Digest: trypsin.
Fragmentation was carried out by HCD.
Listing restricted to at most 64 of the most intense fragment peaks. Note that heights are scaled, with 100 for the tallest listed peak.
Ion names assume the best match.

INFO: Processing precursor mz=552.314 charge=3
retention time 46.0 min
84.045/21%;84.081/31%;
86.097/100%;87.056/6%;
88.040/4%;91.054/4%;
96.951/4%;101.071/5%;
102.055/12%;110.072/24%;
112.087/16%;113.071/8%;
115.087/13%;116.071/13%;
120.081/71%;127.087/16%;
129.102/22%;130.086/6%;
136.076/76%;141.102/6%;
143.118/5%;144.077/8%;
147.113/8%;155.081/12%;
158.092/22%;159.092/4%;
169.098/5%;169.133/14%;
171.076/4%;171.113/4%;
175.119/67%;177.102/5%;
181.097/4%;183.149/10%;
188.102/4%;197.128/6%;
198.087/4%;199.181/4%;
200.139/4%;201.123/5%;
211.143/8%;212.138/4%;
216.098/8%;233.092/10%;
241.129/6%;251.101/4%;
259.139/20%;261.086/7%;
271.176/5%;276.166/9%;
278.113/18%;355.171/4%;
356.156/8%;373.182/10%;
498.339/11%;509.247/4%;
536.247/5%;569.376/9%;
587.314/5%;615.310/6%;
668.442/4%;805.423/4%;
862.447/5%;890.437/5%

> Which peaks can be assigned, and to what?
175.119 [y1], 498.339 [y4], 569.376 [y5], 668.442 [y6], 201.123 [b2], 615.310 [b5], 890.437 [b8], 158.092 [y1-NH3], 271.176 [y2-NH3], 587.314 [a5], 862.447 [a8], 355.171 [internal SRE-H2O], 373.182 [internal SRE], 84.045 [imm. E-H2O], 86.097 [imm. L/I], 102.055 [imm. E], 112.087 [imm. R-NH3], 120.081 [imm. F]

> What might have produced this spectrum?
ISREEAFGPVAPLLR, almost certain

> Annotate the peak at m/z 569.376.
The ion observed at m/z 569.376 is y5. It represents the last 5 residues (APLLR), charge 1+.

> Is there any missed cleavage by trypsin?
1 missed: after R3.